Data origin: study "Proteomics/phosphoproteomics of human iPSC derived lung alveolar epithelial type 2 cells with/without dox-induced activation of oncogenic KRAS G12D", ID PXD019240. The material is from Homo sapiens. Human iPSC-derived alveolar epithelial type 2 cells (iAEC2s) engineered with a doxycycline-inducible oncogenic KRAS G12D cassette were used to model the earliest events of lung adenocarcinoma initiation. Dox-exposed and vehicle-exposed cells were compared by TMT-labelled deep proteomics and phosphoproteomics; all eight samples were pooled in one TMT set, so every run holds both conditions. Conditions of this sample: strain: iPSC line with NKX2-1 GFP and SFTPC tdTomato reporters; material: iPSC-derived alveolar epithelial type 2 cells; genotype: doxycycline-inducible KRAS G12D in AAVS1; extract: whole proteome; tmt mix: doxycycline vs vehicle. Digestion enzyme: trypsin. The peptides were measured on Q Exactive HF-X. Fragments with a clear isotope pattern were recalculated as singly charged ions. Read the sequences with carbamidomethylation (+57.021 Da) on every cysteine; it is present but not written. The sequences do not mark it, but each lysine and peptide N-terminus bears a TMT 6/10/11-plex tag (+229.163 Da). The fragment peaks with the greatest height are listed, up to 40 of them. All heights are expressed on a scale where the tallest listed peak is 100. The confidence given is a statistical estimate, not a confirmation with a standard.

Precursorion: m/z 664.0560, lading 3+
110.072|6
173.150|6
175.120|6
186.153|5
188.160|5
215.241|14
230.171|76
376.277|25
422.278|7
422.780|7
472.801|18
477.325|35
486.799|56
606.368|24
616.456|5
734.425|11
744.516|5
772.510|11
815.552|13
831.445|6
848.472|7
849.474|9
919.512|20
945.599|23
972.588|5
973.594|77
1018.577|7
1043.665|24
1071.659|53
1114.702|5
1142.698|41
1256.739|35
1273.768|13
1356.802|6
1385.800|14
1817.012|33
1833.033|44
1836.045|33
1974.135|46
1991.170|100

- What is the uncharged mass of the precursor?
  That works out to 1989.146 Da: (m/z − 1.00728) × 3.

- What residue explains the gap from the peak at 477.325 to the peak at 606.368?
  With a residue mass of 129.043, glutamate (E) matches the gap of 129.043.

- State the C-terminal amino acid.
  Lysine [K].

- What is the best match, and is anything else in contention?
  GKQAEVANQETK
Conf.: near certain, 99%

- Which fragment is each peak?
    376.277 y1
  477.325 y2
  606.368 y3
  734.425 y4
  848.472 y5
  919.512 y6
  1018.577 y7
  772.510 b3
  422.278 b4^2
  972.588 b5
  486.799 b5^2
  1071.659 b6
  1142.698 b7
  1256.739 b8
  831.445 y5-NH3
  616.456 a2
  744.516 a3
  1043.665 a6
  1114.702 a7
  230.171 tag ion
  422.780 b4^2 13C